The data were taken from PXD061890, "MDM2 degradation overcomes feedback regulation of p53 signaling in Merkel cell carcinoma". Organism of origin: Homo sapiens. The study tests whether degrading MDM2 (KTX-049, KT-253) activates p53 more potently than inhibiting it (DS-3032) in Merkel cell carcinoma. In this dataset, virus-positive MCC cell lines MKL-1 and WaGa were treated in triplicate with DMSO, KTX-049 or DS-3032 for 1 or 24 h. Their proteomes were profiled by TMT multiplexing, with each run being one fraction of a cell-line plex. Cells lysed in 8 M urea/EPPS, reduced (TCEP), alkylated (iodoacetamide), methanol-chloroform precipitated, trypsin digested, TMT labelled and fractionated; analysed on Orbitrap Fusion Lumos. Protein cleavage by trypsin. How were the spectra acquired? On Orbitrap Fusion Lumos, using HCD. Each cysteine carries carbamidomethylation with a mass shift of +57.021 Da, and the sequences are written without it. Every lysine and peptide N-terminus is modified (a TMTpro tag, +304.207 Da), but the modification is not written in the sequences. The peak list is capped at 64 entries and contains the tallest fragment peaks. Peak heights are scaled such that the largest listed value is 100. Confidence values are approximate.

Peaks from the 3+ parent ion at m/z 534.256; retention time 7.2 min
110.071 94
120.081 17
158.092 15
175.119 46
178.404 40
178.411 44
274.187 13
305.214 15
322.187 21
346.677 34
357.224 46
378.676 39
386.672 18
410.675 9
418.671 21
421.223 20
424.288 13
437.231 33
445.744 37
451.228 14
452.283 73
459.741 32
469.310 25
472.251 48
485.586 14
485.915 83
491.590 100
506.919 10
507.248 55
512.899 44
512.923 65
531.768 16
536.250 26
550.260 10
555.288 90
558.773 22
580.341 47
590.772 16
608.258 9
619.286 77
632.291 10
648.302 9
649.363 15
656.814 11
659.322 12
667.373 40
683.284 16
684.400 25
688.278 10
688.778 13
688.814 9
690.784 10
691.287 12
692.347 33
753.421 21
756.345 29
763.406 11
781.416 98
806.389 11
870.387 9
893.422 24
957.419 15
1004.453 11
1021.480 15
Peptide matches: {"FQSNHM(ox)DM(ox)VR": "very high"}
Monoisotopic mass: 1599.7458 Da | Protein match: 5-formyltetrahydrofolate cyclo-ligase (MTHFS, P49914) | Position in protein: 85-94 | Organism: Homo sapiens | Order not fixed by the main ion series: none
Fragment assignments:
| m/z | ion |
|---|---|
| 175.119 | y1 |
| 274.187 | y2 |
| 421.223 | y3 |
| 536.250 | y4 |
| 683.284 | y5 |
| 410.675 | y6^2 |
| 452.283 | b1 |
| 580.341 | b2 |
| 667.373 | b3 |
| 781.416 | b4 |
| 459.741 | b5^2 |
| 590.772 | b7^2 |
| 158.092 | y1-17 |
| 357.224 | y3-64 |
| 472.251 | y4-64 |
| 619.286 | y5-64 |
| 756.345 | y6-64 |
| 378.676 | y6-64^2 |
| 870.387 | y7-64 |
| 957.419 | y8-64 |
| 649.363 | b3-18 |
| 763.406 | b4-18 |
| 451.228 | b5-17^2 |
| 424.288 | a1 |
| 753.421 | a4 |
| 512.923 | precursor-64^3 |
| 110.071 | imm. H |
| 120.081 | imm. F |
| 305.214 | whole tag |